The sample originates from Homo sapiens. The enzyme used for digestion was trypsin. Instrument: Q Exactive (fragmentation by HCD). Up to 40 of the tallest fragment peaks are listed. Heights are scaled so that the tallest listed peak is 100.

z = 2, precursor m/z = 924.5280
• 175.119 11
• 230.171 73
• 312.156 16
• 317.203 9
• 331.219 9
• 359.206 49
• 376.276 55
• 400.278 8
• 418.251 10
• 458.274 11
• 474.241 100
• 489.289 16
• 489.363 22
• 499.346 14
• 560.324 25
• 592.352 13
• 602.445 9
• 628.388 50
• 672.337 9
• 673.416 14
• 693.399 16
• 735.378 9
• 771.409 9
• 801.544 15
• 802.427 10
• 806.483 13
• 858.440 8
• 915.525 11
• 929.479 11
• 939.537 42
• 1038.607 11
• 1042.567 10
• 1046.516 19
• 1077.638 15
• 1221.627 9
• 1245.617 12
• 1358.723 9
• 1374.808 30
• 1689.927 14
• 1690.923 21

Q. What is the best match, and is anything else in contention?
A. [TMT6plex]-EDPTVSALLTSEK[TMT6plex] [0.99]

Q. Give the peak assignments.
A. tag ion (230.171); a1 (331.219); y1 (376.276); b2 (474.241); y3 (592.352); b4 (672.337); y4 (693.399); b5 (771.409); y5 (806.483); b6 (858.440); precursor-18(2+) (915.525); b7 (929.479); b8 (1042.567); y8 (1077.638); y11 (1374.808)

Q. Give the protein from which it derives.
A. Glutathione S-transferase omega-1 (GSTO1, P78417), residues 208 to 220.

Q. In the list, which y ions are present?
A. y1, y3, y4, y5, y8 and y11.

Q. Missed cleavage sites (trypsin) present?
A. None.